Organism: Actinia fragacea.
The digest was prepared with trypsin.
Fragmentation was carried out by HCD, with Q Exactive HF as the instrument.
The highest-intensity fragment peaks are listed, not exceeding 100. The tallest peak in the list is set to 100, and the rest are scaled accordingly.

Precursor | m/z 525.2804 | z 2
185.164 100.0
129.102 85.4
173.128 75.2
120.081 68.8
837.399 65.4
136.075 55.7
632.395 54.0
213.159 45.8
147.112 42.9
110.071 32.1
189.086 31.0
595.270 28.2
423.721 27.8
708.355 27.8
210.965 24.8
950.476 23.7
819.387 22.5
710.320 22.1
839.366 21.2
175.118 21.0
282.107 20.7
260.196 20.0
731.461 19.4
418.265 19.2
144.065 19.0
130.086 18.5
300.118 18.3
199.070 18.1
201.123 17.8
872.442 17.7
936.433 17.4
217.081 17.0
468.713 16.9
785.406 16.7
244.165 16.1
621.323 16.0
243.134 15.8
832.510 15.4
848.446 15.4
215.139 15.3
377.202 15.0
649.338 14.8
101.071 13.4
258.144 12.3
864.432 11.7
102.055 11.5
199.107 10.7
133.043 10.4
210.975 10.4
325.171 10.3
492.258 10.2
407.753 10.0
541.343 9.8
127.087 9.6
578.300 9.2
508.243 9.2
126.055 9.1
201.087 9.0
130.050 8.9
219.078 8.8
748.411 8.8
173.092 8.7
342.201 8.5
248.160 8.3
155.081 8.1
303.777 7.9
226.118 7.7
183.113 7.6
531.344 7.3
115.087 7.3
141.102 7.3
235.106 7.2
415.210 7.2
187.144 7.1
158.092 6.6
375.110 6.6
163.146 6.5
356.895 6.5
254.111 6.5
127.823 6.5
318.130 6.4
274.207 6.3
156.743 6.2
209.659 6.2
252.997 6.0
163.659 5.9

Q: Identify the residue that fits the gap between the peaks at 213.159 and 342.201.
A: The spacing of 129.042 matches glutamate (E), whose residue mass is 129.043.

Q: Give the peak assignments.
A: 147.112 [y1 +K]; 377.202 [y3 +TE]; 508.243 [y4 +M]; 595.270 [y5 +S]; 708.355 [y6 +L]; 837.399 [y7 +E]; 950.476 [y8 +L]; 213.159 [b2 +VL]; 342.201 [b3 +E]; 129.102 [y1-H2O]; 130.086 [y1-NH3]; 258.144 [y2-H2O]; 819.387 [y7-H2O]; 185.164 [a2]; 102.055 [imm(E)]

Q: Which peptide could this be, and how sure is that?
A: VLELSMTEK (high)